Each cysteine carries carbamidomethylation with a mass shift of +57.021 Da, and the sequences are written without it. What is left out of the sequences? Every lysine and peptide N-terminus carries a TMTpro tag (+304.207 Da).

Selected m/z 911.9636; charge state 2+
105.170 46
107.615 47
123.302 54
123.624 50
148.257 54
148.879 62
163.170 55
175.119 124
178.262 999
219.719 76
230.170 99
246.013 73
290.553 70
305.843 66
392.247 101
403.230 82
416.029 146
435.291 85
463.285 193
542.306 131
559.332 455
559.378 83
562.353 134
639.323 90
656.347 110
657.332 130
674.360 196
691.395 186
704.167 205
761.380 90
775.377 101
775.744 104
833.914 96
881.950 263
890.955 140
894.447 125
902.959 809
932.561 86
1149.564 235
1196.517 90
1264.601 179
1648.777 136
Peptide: SAVESGQADDERVR (99%)
PTMs: only the fixed ones
Calculated mass: 1821.9142 Da
Intensity explained: 48%
Observed mass: 1821.913 Da
Residues whose order the peaks leave open: S5-D9, E11-R12
What each peak is: 902.959 p-H2O++, 559.332 y4, 1149.564 b9, 674.360 y5, 463.285 b2, 691.395 b4, 1264.601 b10, 562.353 b3, 542.306 y4-NH3, 657.332 y5-NH3, 175.119 y1, 656.347 y5-H2O, 392.247 b1, 775.377 b12++, 435.291 a2

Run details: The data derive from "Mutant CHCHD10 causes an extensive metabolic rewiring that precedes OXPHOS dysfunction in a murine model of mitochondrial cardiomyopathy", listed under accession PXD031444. organism=Mus musculus. Conditions of this sample: material: heart. Protease for the digest: trypsin. Spectra were recorded on Orbitrap Fusion Lumos using HCD fragmentation.